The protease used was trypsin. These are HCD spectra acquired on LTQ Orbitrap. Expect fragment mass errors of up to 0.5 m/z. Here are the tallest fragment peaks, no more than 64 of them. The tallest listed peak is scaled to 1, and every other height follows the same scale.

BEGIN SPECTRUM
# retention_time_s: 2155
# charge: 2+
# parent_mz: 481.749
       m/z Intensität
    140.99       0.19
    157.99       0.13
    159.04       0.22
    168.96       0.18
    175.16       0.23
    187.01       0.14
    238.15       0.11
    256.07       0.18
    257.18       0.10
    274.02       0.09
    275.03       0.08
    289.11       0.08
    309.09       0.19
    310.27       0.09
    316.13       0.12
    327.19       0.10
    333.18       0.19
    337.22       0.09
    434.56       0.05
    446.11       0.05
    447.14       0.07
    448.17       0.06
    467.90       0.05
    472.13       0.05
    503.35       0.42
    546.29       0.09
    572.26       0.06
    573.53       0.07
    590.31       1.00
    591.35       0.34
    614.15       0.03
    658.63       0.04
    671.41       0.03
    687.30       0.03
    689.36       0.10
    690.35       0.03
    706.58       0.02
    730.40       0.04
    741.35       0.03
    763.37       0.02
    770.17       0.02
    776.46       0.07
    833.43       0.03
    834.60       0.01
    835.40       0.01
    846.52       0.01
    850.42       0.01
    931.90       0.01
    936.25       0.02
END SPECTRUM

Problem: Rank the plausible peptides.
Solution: EGSVSGLTGR (firm)

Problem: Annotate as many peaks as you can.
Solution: 590.31 [y6], 503.35 [y5], 591.35 [y6 13C], 175.16 [y1], 159.04 [a2], 333.18 [y3], 256.07 [b3-H2O], 168.96 [b2-H2O], 187.01 [b2], 157.99 [y1-NH3], 316.13 [y3-NH3], 689.36 [y7], 274.02 [b3], 776.46 [y8], 572.26 [y6-H2O], 833.43 [y9], 690.35 [y7 13C], 671.41 [y7-H2O], 834.60 [y9 13C]

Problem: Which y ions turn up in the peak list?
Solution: y1, y3, y5, y6, y7, y8 and y9.

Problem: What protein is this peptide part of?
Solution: Tripeptidyl-peptidase 2 (tpp2, R4GDQ0), residues 86 to 95.

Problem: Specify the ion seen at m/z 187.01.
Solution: The signal at m/z 187.01 corresponds to b2, namely the first 2 residues (EG), charge 1+.

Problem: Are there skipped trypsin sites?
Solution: None were missed.